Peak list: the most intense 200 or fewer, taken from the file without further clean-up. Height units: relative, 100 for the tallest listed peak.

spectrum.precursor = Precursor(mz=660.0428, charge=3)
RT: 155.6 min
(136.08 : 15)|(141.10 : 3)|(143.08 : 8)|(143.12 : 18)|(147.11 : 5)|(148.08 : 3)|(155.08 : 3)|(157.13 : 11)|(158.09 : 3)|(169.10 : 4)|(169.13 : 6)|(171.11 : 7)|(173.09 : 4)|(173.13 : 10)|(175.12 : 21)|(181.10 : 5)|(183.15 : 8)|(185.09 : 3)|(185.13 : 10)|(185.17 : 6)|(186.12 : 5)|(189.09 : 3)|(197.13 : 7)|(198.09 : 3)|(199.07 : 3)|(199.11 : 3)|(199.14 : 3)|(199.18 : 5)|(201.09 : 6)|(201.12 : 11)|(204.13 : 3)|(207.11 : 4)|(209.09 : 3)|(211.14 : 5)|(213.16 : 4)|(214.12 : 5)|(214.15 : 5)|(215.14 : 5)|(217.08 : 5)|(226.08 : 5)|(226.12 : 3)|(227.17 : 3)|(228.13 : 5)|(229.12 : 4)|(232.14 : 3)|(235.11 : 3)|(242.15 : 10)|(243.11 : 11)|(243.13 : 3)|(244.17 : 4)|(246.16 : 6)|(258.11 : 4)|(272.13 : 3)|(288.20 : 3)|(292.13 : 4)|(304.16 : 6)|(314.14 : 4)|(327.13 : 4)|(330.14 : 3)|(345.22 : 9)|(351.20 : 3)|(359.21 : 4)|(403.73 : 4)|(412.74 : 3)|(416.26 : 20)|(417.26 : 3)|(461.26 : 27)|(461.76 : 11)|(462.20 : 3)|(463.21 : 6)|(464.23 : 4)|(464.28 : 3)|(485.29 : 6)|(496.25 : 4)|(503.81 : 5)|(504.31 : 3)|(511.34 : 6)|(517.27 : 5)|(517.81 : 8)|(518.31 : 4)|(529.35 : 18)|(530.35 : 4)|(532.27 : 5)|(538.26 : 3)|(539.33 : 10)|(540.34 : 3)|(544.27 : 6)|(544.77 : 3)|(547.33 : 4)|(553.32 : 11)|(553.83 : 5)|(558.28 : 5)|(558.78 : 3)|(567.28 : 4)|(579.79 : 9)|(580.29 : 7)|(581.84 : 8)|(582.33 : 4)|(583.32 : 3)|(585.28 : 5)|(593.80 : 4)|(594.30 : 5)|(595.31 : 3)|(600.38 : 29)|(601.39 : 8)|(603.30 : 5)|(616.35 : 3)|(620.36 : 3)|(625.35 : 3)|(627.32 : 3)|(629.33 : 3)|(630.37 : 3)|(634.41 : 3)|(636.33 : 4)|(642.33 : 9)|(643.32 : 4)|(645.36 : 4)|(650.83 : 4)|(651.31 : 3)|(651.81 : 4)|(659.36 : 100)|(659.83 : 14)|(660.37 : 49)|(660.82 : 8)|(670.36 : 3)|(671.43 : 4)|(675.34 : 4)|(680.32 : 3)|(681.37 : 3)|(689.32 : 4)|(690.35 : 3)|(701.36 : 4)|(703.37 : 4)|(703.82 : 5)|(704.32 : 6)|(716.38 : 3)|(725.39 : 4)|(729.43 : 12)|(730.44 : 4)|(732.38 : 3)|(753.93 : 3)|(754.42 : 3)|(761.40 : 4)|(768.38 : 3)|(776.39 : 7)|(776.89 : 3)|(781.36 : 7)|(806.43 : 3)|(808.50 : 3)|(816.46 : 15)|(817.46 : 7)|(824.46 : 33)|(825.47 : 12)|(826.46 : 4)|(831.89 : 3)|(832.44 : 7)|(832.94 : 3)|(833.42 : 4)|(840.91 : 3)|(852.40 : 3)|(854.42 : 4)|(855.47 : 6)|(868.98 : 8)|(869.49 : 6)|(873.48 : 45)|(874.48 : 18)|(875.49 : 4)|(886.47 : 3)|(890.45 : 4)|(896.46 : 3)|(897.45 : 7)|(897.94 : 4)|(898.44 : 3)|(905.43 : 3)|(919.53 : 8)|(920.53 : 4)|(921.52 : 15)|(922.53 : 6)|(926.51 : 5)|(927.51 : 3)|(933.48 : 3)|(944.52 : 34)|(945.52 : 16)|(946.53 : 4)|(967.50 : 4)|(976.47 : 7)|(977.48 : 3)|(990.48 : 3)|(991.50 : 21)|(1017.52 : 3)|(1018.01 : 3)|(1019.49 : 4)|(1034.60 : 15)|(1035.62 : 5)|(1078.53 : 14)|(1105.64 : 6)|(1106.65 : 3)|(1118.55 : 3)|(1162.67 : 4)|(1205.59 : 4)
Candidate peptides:
- GAILRPTDPLAGSEALAVAR (prob. 99%)
Calculated monoisotopic mass: 1977.1007 Da | Observed mass: 1977.107 Da | Residues the ladder does not order: G1-I3, L4-R5, P6-D8
Fragment annotation:
  143.12 int. AV-CO
  157.13 int. AI-CO
  158.09 y1-NH3
  171.11 int. AV
  173.09 int. EA-CO
  175.12 y1
  181.10 int. PT-H2O
  183.15 int. PL-CO
  185.13 int. AI
  189.09 int. TD-CO
  199.07 int. TD-H2O
  199.11 int. PT
  199.18 int. IL-CO
  201.09 int. EA
  211.14 int. PL
  214.15 a3
  217.08 int. TD
  227.17 int. IL
  242.15 b3
  246.16 y2
  314.14 int. PTD
  345.22 y3
  403.73 b8-H2O²⁺
  412.74 b8²⁺
  416.26 y4
  417.26 y4 13C
  461.26 b9²⁺
  461.76 b9²⁺ 13C
  511.34 b5
  517.81 b10²⁺
  518.31 b10²⁺ 13C
  529.35 y5
  530.35 y5 13C
  553.32 b11²⁺
  553.83 b11²⁺ 13C
  581.84 b12²⁺
  582.33 b12²⁺ 13C
  595.31 int. PTDPLA
  600.38 y6
  601.39 y6 13C
  616.35 b13-H2O²⁺
  625.35 b13²⁺
  725.39 b15²⁺
  729.43 y7
  730.44 y7 13C
  816.46 y8
  817.46 y8 13C
  824.46 b8
  825.47 b8 13C
  855.47 y9-H2O
  868.98 y17²⁺
  869.49 y17²⁺ 13C
  873.48 y9
  874.48 y9 13C
  875.49 y9 13C2
  921.52 b9
  922.53 b9 13C
  926.51 y10-H2O
  927.51 y10-H2O 13C
  944.52 y10
  945.52 y10 13C
  946.53 y10 13C2
  1034.60 b10
  1035.62 b10 13C
  1105.64 b11
  1106.65 b11 13C
  1162.67 b12

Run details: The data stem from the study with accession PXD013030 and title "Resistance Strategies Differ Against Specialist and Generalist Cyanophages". Sample details: organism: Synechococcus; treatment: cyanophage infection. Digest: trypsin. Run on Q Exactive, fragmented with HCD.